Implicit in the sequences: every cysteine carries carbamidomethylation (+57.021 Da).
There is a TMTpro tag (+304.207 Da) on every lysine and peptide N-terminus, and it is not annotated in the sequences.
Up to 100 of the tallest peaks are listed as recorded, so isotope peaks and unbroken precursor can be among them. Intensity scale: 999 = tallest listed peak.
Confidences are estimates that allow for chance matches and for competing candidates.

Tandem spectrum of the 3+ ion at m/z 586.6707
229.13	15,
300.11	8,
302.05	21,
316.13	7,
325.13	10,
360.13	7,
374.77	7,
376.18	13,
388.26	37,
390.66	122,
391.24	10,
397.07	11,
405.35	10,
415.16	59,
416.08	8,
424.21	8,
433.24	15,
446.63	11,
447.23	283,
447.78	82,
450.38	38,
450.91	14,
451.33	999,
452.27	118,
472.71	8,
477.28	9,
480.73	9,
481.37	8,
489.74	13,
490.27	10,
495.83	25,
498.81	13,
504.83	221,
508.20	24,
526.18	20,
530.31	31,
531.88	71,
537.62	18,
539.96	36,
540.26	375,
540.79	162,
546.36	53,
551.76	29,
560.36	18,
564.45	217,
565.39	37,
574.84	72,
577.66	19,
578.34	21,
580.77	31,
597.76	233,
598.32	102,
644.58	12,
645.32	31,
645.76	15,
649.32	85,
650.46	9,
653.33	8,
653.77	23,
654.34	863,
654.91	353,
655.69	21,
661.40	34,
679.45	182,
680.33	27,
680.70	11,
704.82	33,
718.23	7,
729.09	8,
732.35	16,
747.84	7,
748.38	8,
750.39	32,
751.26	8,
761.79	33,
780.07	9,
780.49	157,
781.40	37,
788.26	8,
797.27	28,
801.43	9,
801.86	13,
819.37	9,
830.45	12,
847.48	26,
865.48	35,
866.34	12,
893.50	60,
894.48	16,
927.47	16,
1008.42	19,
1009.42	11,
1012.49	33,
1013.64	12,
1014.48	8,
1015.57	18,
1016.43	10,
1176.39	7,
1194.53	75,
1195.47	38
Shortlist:
1. ATTAMLDADLK (99%)
Error: +0.7 ppm
Peaks accounted for: 451.33 = y_1, 564.45 = y_2, 679.45 = y_3, 750.39 = y_4, 865.48 = y_5, 578.34 = b_3, 649.32 = b_4, 780.49 = b_5, 390.66 = b_5(2+), 893.50 = b_6, 447.23 = b_6(2+), 504.83 = b_7(2+), 540.26 = b_8(2+), 1194.53 = b_9, 597.76 = b_9(2+), 654.34 = b_10(2+), 661.40 = y_3-H2O, 847.48 = y_5-H2O, 495.83 = b_7-H2O(2+), 645.32 = b_10-H2O(2+), 452.27 = y_1 iso1, 565.39 = y_2 iso1, 650.46 = b_4 iso1, 680.33 = y_3 iso1, 751.26 = y_4 iso1, 781.40 = b_5 iso1, 866.34 = y_5 iso1, 894.48 = b_6 iso1, 1195.47 = b_9 iso1

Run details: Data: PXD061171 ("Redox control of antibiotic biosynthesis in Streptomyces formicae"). Sampled organism(s): Streptomyces formicae. Conditions of this sample: material: whole-cell biomass; medium: SFM agar; time: 5 days growth. The enzyme used for digestion was trypsin. Spectra were acquired by CID fragmentation; the instrument was Orbitrap Eclipse. Low-resolution MS/MS; allow 0.5 m/z on fragment masses.